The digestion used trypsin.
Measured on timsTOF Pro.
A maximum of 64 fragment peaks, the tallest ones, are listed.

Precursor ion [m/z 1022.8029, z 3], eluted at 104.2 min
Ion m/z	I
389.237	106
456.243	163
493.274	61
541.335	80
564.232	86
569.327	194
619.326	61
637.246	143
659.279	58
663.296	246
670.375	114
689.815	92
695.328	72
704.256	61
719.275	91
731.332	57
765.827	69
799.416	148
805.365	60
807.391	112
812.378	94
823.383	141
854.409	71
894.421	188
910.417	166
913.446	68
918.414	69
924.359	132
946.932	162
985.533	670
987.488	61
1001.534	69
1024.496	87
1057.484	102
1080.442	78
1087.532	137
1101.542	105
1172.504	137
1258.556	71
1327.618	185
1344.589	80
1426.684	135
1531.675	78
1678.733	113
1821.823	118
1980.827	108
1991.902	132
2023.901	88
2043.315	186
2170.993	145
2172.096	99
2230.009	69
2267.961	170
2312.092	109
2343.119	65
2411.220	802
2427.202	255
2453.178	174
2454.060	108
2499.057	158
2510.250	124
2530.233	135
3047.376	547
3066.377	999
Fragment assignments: y3 at 389.237; b4 at 456.243; a5 at 541.335; b5 at 569.327; y5 at 619.326; b6 at 670.375; b7 at 799.416; y7-H2O at 805.365; y7 at 823.383; y8 at 910.417; y9 at 1057.484; y10 at 1172.504; y12 at 1344.589; y18 at 1980.827; y21 at 2267.961; p at 3066.377
Likeliest peptide: LNDILTEMGVTDAFSDTADFSGM[+15.9949]TEELK [90%]
Elemental formula: C130H204N30O51S2 | Calculated mass: 3065.3733 Da | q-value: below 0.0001